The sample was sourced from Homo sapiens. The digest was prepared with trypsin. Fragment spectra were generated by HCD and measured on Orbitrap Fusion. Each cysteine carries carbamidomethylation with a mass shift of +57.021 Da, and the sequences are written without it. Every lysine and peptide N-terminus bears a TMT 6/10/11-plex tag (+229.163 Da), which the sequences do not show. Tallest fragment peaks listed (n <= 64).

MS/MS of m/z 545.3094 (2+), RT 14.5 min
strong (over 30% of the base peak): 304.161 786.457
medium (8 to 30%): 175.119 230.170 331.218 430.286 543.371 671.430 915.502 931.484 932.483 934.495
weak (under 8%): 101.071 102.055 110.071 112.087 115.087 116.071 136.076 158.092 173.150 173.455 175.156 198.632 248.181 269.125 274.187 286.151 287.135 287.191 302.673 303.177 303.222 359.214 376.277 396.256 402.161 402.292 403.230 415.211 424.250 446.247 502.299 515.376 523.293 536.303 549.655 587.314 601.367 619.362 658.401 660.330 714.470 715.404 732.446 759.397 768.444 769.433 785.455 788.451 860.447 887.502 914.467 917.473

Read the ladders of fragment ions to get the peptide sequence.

Charge 2+ and m/z 545.3094 put the neutral mass of the precursor at 1088.604 Da.

y series, read from the C-terminus, starting from water plus a proton (19.018):
y1 175.119: +156.101 = R
y2 304.161: +129.042 = E
y(n) 660.330: +356.169 = residues not identified by this step
y(n) 759.397: +99.067 = V
From: last y ion; to: whole peptide (MH+); difference: 330.21 = T with the terminal +229.16

Here is the b series, read from the N-terminus and starting from a proton (1.007):
b1 331.218: +330.211 = T with the terminal +229.16
b2 430.286: +99.068 = V
b3 543.371: +113.085 = L/I
b4 671.430: +128.059 = Q
b5 786.457: +115.027 = D
b6 915.502: +129.045 = E
MH+ minus water minus the last b ion: 156.10 = R

Peptide: TVLQDER | calculated mass: 1088.603 Da. The steps do not tell L from I, so the letters chosen there are not shown by the ladders.

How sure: high
Ions assigned:
- Q immonium, 101.071
- E immonium, 102.055
- R-NH3 immonium, 112.087
- y1-NH3, 158.092
- y1, 175.119
- cleaved tag, 230.170
- y2-H2O, 286.151
- y2-NH3, 287.135
- a1, 303.222
- y2, 304.161
- b1, 331.218
- y3-NH3, 402.161
- a2, 402.292
- b2, 430.286
- a3, 515.376
- p-H2O(2+), 536.303
- b3, 543.371
- y5, 660.330
- b4, 671.430
- y6, 759.397
- b5-H2O, 768.444
- b5-NH3, 769.433
- b5, 786.457
- a6, 887.502
- b6, 915.502